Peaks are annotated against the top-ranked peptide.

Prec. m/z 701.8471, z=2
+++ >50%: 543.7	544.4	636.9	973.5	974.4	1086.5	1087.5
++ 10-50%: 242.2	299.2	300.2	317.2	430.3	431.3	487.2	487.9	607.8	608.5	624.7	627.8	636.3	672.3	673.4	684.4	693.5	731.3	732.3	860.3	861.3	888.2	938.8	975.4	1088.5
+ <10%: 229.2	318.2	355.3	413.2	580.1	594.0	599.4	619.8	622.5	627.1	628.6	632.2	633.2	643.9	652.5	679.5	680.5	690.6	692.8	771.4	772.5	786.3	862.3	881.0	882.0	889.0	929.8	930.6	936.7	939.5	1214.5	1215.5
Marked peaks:
* 973.5 = b8+
* 1086.5 = b9+
* 543.7 = b9++
* 860.3 = b7+
* 430.3 = y4+
* 636.3 = b11++
* 317.2 = y3+
* 861.3 = b7+ isotope
* 487.2 = b8++
* 731.3 = b6+
* 672.3 = y6+
* 299.2 = y3-H2O+
* 431.3 = y4+ isotope
* 673.4 = y6+ isotope
* 607.8 = b10++
* 692.8 = precursor-H2O++
* 1214.5 = b10+
* 632.2 = b5+
* 413.2 = y4-NH3+
* 771.4 = y7+
* 633.2 = b5+ isotope
Rank 1: HYSDEVEIIQGL (99%)
Mods: none; Calculated monoisotopic mass: 1401.6776 Da; Error: +1.5 ppm; Backbone bonds with an ion: 7 of 11; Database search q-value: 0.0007; From protein: Collagen alpha-1(VI) chain (COL6A1, P12109); Protein positions: 92-103; Organism: Homo sapiens; Observed mass: 1401.680 Da; Order not shown by the fragments: H1-E5

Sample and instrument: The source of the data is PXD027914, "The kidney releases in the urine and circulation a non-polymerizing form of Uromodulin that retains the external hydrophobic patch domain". The sample was sourced from Homo sapiens. Protease used: chymotrypsin. Precursors were fragmented using CID. Fragment m/z values are accurate only to about 0.5.